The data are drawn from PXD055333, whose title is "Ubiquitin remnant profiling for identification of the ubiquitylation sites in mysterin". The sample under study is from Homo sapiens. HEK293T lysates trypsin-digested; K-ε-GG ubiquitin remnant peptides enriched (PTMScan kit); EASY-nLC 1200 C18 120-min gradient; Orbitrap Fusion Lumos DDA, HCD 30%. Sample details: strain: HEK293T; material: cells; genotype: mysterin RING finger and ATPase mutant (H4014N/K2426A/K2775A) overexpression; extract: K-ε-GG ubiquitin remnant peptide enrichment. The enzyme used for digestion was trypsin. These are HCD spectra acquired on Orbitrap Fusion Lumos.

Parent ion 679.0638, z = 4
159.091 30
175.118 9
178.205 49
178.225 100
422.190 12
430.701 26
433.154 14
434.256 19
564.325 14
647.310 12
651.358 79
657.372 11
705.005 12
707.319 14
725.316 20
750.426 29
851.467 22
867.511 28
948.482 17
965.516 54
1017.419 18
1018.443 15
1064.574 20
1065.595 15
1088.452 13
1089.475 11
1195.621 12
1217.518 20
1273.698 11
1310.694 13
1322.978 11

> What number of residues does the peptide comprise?
It contains 22 residues.

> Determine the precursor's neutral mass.
The calculation (m/z − 1.00728) × 4 returns 2712.226 Da.

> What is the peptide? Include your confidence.
GSEHLNSYEAEWDMVNTVSFK[+114.0429]R
Est. probability: 0.99

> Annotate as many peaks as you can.
159.091 immonium W, 175.118 y1+, 433.154 internal WDM, 564.325 y3+, 647.310 y10-NH3++, 651.358 y4+, 707.319 b7-H2O+, 725.316 b7+, 750.426 y5+, 851.467 y6+, 948.482 y7-NH3+, 965.516 y7+, 1017.419 b9+, 1064.574 y8+, 1088.452 b10+, 1195.621 y9+, 1217.518 b11+

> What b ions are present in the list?
b7, b9, b10 and b11.